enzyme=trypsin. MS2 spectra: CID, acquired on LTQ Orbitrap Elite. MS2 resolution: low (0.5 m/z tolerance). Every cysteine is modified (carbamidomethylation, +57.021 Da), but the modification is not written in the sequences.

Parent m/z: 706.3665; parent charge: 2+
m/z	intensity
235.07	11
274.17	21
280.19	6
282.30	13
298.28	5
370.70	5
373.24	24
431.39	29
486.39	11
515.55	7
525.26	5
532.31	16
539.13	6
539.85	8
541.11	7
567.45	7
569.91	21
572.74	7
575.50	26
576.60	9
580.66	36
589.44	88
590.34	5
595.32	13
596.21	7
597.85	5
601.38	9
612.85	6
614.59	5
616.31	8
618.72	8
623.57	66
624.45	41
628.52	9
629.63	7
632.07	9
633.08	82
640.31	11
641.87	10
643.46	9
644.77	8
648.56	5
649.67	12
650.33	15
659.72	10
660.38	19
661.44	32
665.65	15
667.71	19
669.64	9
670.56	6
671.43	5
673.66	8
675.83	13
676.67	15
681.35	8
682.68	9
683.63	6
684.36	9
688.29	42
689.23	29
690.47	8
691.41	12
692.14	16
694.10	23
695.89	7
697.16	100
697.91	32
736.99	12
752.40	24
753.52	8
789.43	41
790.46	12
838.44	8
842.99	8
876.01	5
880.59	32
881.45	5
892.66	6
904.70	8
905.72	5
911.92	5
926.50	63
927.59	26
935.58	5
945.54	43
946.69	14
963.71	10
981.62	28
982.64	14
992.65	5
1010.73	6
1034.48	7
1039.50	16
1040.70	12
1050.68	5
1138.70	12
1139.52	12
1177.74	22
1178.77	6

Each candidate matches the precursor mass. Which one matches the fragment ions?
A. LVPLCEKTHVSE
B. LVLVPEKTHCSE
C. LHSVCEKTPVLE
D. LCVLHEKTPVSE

D, LCVLHEKTPVSE.

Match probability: 0.99
Peaks accounted for: y2 235.07 | y4 431.39 | y5 532.31 | y6 660.38 | y7 789.43 | y8 926.50 | y9 1039.50 | y10 1138.70 | y10++ 569.91 | b2 274.17 | b3 373.24 | b4 486.39 | b5 623.57 | b6 752.40 | b7 880.59 | b8 981.62 | b10 1177.74 | b10++ 589.44 | b11++ 633.08 | a5 595.32 | a9 1050.68 | prec-H2O++ 697.16 | b6 isotope 753.52 | y7 isotope 790.46 | b7 isotope 881.45 | y8 isotope 927.59 | b8 isotope 982.64 | y9 isotope 1040.70 | b10 isotope 1178.77